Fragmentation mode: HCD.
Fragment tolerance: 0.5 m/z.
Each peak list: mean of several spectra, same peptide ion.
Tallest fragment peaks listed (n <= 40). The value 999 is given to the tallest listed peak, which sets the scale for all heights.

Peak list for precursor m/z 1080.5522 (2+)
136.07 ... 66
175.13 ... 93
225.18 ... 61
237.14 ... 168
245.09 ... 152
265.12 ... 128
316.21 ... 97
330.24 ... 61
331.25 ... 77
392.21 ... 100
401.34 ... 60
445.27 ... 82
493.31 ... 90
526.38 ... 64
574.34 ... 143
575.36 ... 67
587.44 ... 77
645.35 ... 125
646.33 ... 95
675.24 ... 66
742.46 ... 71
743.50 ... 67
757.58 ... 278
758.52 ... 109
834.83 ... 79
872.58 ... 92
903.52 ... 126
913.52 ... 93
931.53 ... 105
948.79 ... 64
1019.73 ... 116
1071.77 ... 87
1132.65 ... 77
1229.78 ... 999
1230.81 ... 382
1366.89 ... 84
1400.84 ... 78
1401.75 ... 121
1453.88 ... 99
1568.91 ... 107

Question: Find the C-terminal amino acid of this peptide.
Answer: R (arginine).

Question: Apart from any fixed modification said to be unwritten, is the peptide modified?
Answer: No, there is none to report.

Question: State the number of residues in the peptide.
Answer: Number of residues: 19.

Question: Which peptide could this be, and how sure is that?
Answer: TYLDVDSHPLFDAVGELLR - confident, 99%

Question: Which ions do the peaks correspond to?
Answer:
1229.78	y11
1230.81	y11 iso1
757.58	y7
237.14	a2
574.34	b5-H2O
265.12	b2
903.52	a8
1019.73	y9
758.52	y7 iso1
1568.91	y14
931.53	b8
1453.88	y13
175.13	y1
913.52	b8-H2O
872.58	y8
493.31	b4
1071.77	prec-H2O^2
1366.89	y12
834.83	y15^2
587.44	y5
1132.65	y10
136.07	immonium Y
948.79	y17^2
401.34	y3

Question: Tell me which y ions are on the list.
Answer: y1, y3, y5, y7, y8, y9, y10, y11, y12, y13, y14, y15 and y17.

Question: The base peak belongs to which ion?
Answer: Assignment for m/z 1229.78: y11, i.e. the last 11 residues (PLFDAVGELLR), charge 1+.

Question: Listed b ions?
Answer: b2, b4 and b8.

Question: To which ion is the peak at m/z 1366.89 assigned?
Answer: mz=1366.89; ion=y12; description=the last 12 residues (HPLFDAVGELLR), charge 1+